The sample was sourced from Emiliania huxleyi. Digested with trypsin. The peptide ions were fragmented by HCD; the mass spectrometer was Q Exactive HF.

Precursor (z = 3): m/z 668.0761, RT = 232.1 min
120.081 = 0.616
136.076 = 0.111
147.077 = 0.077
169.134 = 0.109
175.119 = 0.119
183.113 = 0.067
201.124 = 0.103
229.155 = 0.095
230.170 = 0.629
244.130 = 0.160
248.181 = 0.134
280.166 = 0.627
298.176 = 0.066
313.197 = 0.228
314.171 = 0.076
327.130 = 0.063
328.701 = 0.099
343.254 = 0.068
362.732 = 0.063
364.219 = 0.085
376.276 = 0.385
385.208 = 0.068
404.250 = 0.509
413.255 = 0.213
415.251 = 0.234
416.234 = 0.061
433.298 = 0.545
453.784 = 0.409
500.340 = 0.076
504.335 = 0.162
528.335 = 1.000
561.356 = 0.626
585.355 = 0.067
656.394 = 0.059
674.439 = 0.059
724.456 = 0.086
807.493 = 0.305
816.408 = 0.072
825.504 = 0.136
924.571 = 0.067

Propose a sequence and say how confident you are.
#1 (tmt)-GGALPVTVLSGFLGAGK(tmt)	99%

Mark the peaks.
{"imm F": 120.081, "internal VT-H2O": 183.113, "internal VT": 201.124, "intact tag": 230.170, "internal PVT-H2O": 280.166, "internal PVT": 298.176, "y(1)": 376.276, "b(3)": 415.251, "y(2)": 433.298, "a(4)": 500.340, "y(3)": 504.335, "b(4)": 528.335, "y(4)": 561.356, "y(5)": 674.439, "b(6)": 724.456, "b(7)-H2O": 807.493, "b(7)": 825.504, "b(8)": 924.571}